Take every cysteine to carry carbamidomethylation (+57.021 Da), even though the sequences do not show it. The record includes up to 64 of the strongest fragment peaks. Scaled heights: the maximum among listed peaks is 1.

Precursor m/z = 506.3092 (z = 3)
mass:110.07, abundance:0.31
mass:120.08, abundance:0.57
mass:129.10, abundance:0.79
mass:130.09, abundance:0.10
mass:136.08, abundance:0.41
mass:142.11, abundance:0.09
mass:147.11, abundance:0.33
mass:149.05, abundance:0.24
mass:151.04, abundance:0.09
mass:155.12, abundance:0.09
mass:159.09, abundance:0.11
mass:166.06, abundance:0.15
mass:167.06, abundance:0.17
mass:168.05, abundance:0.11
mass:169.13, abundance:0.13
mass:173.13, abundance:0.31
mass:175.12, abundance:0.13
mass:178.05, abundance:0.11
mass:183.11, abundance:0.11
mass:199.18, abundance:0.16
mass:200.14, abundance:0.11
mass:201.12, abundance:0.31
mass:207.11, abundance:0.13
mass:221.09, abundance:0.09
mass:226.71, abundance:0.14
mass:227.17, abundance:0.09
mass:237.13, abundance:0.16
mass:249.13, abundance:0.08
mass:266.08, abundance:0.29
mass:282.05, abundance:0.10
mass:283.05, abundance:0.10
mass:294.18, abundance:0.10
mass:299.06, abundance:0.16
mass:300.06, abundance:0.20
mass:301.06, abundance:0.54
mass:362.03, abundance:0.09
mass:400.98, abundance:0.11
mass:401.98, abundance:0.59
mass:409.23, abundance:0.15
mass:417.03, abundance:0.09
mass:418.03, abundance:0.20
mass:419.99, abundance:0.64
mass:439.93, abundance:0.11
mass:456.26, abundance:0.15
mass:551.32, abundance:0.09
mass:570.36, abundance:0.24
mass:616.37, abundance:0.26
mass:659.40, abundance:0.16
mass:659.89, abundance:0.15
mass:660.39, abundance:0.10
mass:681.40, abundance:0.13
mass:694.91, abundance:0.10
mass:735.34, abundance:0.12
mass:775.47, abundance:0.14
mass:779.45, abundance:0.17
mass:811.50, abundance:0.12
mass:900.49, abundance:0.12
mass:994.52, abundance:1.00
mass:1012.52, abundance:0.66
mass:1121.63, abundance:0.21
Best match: KAPVKLESIASVFK, probability 0.90
Molecular formula: C71H121N17O19
Calculated mass: 1515.9025 Da
Matched intensity: 21%
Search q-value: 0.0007
Protein match: G patch domain-containing protein 8 (GPATCH8, Q9UKJ3)
Residues: 307-320
Peak labels:
y1 +K	147.11
y2 +F	294.18
y5 +ASV	551.32
y10	1121.63
y12^2+ +PV	659.40
y13^2+ +A	694.91
b2 +KA	200.14
y1-H2O	129.10
y1-NH3	130.09
b2-NH3	183.11
immonium F	120.08

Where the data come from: This sample is of Homo sapiens origin. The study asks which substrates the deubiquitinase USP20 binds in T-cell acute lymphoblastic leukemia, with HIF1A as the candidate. Sample conditions: material: cell lysate immunoprecipitate; genotype: USP20-Flag overexpression; treatment: control IgG pull-down. Protease used: trypsin. The instrument used was Orbitrap Exploris 480. Processing: isotope clusters collapsed and converted to charge 1; other peaks left as measured.